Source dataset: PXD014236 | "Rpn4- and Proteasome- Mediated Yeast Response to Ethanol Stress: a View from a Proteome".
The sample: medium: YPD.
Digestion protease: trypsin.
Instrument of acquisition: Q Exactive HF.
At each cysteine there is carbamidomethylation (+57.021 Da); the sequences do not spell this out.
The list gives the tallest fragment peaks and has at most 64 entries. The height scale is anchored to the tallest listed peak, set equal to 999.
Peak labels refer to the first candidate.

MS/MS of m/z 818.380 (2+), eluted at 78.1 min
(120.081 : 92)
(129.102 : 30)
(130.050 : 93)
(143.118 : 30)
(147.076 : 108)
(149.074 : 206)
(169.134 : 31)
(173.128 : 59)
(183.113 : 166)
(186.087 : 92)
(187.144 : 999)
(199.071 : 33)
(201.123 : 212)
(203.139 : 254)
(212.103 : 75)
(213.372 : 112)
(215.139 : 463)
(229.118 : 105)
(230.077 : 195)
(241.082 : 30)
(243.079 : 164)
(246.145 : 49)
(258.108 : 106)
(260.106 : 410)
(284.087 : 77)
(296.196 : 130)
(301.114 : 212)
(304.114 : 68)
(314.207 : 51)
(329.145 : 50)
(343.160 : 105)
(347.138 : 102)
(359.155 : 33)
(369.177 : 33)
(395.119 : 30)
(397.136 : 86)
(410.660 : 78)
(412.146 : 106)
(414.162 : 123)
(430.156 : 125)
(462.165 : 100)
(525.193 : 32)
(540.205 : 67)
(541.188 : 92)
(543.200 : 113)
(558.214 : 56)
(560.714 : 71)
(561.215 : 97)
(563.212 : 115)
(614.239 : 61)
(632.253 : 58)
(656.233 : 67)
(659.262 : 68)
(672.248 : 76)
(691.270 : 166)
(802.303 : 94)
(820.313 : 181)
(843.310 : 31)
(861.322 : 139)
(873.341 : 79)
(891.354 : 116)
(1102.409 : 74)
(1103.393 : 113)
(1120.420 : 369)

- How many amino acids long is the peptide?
  It has 15 residues.

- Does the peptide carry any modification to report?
  No, nothing to report.

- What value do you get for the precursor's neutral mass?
  1634.745 Da, obtained as 2 × (m/z − 1.00728).

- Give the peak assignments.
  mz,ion
260.106,b2
1120.420,b10
203.139,y2
301.114,internal-AND
820.313,b7
691.270,b6
243.079,b2-NH3
296.196,internal-IVT-H2O
430.156,internal-EAND
891.354,b8
563.212,b5
1103.393,b10-NH3
343.160,internal-NDI
347.138,b3
462.165,b4
802.303,b7-H2O
873.341,b8-H2O
1102.409,b10-H2O
304.114,internal-SDT
314.207,internal-IVT
329.145,internal-QEA
359.155,internal-TQE

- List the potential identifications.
  MQSDTQEANDIVTLA
Probability correct: 99%

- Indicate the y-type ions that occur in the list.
  y2.